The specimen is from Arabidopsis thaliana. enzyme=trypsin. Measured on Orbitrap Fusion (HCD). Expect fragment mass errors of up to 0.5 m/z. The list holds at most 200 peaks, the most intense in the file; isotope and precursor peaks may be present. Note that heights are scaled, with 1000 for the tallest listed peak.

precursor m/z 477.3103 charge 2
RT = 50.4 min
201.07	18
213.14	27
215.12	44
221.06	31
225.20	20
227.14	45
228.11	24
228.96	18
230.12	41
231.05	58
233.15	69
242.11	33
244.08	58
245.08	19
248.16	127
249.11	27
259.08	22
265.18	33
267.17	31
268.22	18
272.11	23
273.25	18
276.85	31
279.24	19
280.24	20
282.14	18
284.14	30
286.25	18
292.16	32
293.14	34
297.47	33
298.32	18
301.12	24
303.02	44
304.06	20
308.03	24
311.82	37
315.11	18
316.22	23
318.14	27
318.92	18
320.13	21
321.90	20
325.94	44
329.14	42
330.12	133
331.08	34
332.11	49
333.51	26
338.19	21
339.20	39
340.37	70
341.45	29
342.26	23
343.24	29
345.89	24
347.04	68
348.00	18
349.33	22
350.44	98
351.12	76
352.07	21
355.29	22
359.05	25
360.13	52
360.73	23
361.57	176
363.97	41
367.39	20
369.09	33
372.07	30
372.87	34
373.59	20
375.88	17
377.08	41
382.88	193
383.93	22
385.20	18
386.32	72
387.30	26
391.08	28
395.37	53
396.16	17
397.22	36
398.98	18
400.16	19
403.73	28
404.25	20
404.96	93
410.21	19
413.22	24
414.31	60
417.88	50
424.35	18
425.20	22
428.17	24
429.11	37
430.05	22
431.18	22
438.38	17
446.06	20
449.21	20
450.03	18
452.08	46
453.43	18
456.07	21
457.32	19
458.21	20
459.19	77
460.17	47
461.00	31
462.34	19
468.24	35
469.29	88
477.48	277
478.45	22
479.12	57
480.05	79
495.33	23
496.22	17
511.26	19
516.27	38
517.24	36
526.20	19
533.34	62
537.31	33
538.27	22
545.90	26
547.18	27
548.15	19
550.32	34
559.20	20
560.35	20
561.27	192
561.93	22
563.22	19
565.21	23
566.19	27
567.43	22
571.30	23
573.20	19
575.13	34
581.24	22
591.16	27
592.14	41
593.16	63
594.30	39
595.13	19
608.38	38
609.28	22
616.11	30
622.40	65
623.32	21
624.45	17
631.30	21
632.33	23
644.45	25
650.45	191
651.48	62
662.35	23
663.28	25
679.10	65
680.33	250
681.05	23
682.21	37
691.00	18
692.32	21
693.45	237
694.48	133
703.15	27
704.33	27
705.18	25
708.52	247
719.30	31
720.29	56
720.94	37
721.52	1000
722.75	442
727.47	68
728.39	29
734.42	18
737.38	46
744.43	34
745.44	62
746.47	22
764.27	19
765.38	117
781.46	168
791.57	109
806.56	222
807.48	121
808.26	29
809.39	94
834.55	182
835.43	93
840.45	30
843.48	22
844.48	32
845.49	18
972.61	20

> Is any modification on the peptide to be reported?
None.

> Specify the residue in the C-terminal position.
That is threonine (T).

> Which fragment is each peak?
233.15,y2 +IT
727.47,y7
227.14,b2 +IL
537.31,b5 +RPG
650.45,b6 +L
721.52,b7 +A
834.55,b8 +I
693.45,a7
806.56,a8
651.48,b6 M+1
728.39,y7 M+1
835.43,b8 M+1

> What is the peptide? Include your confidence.
ILRPGLAIT (99%)

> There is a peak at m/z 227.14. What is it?
The ion observed at m/z 227.14 is b2. It represents the first 2 residues (IL), charge 1+.